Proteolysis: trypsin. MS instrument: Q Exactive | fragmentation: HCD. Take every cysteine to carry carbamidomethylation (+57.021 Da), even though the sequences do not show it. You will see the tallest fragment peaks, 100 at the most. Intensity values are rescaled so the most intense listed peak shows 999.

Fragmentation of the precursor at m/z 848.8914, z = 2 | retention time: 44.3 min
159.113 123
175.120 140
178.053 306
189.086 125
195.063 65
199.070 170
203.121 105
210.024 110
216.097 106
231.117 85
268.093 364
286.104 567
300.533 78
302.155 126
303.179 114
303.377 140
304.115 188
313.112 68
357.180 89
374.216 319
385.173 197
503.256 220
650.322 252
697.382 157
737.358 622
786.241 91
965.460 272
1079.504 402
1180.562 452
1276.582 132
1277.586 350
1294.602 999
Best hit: DTSVNTNDLSFEAQR
How sure: 99%
PTMs: none
Mass error: -1.0 ppm
Share of listed intensity explained: 75%
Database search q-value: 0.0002
Order not shown by the fragments: D1-S3, D8-L9
Peak annotations: 175.120: y1 | 189.086: a2 | 199.070: b2-H2O | 216.097: int NT | 286.104: b3-H2O | 303.179: y2 | 304.115: b3 | 374.216: y3 | 385.173: b4-H2O | 503.256: y4 | 650.322: y5 | 737.358: y6 | 965.460: y8 | 1079.504: y9 | 1180.562: y10 | 1276.582: y11-H2O | 1277.586: y11-NH3 | 1294.602: y11